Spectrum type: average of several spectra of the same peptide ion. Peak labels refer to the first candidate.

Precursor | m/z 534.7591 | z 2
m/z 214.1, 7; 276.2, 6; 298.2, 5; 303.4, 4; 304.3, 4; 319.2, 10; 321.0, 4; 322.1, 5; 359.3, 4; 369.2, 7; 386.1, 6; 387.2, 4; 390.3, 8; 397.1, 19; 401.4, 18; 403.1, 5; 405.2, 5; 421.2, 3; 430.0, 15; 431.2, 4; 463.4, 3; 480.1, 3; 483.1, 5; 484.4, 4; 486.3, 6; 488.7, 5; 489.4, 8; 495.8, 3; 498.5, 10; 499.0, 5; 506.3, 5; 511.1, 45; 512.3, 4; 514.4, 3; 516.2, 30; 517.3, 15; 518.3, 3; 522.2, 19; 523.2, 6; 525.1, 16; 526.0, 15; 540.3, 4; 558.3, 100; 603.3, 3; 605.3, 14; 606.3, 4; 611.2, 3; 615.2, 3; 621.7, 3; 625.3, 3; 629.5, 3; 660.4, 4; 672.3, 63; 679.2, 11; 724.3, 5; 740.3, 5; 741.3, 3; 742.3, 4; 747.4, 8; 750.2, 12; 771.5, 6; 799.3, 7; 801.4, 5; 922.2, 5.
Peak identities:
y3 +GDK 319.2
y4 +A 390.3
y6 +PA 558.3
y7 +N 672.3
b2 +Q[-17.0265]W 298.2
b3 +V 397.1
b4 +N 511.1
b6 +PA 679.2
b7 +A 750.2
y6-H2O 540.3
a3 369.2
a4 483.1
b4 iso1 512.3
Proposed sequence: Q[-17.0265]WVNPAAGDK
Confidence in the match: 0.99
Modified residues: cyclisation to pyroglutamate on Q1; Elemental formula: C48H69N13O15; Protein match: Haptoglobin (Hp, P06866); Species: Rattus norvegicus; Residues whose order the peaks leave open: Q1-W2, P5-A6, G8-K10

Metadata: Sample organism: Rattus norvegicus. For these spectra the fragmentation method was CID. Low-resolution MS/MS; allow 0.5 m/z on fragment masses.